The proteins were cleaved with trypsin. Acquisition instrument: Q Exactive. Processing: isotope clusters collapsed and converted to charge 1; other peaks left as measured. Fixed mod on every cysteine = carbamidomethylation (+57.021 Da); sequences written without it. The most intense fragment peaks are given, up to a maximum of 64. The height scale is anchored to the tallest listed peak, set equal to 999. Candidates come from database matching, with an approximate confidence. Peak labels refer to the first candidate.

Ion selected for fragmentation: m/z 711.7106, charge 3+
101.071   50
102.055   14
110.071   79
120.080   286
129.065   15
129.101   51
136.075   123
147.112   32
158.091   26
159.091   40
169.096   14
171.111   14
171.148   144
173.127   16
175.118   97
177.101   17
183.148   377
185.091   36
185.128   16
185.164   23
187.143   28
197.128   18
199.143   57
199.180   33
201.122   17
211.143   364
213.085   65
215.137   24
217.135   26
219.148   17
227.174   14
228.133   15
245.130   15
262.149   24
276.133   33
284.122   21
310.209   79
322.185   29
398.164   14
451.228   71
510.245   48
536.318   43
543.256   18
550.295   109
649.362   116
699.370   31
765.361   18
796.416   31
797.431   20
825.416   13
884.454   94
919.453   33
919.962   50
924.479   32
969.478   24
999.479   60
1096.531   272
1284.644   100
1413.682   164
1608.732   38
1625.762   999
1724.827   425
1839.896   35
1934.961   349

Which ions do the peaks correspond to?
* 1625.762 = y14
* 1724.827 = y15
* 183.148 = int PI-28
* 211.143 = int PI
* 1934.961 = y17
* 120.080 = imm. F
* 1413.682 = y12
* 171.148 = a2
* 1284.644 = y11
* 175.118 = y1
* 310.209 = int VPI
* 213.085 = int PD
* 199.143 = b2
* 919.962 = y16(2+) M+1
* 510.245 = y4
* 1608.732 = y14-17
* 185.091 = int PD-28
* 919.453 = y16(2+)
* 322.185 = y2
* 158.091 = y1-17
* 197.128 = int VP
* 171.111 = int GL
* 102.055 = imm. E

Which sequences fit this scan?
VVPIVPDEARTFGLEGMFR
Match confidence: high
Competing matches: none in contention

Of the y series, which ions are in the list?
y1, y2, y4, y11, y12, y14, y15, y16 and y17.

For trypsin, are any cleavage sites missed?
Yes, 1; the enzyme did not cut after R10.

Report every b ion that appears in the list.
b2.